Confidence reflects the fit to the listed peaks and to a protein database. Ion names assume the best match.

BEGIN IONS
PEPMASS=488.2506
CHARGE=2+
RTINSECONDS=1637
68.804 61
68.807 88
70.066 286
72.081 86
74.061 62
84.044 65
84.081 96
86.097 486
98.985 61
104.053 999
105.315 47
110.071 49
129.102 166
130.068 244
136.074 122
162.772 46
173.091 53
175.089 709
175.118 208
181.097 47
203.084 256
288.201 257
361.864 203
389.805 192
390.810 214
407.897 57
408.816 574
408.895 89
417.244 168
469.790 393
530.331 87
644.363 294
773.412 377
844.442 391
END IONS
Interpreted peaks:
- 175.12: y1
- 288.20: y2
- 417.24: y3
- 530.33: y4
- 644.36: y5
- 773.41: y6
- 844.44: y7
- 203.08: b2
- 175.09: a2
- 84.04: immonium E-H2O
- 86.10: immonium L/I
- 104.05: immonium M
Top candidate: MAENLELR [confident]
Modifications: none; Chemical formula: C40H70N12O14S; Backbone bonds with an ion: 7 of 7; Measured neutral mass: 974.487 Da; Cleavage: one end was not made by the enzyme; Residues the ladder does not order: none

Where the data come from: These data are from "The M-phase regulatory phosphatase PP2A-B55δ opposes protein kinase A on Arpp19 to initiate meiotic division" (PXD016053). The sample derives from Xenopus laevis. Digestion: trypsin. Measurements were performed with Q Exactive Plus as the instrument.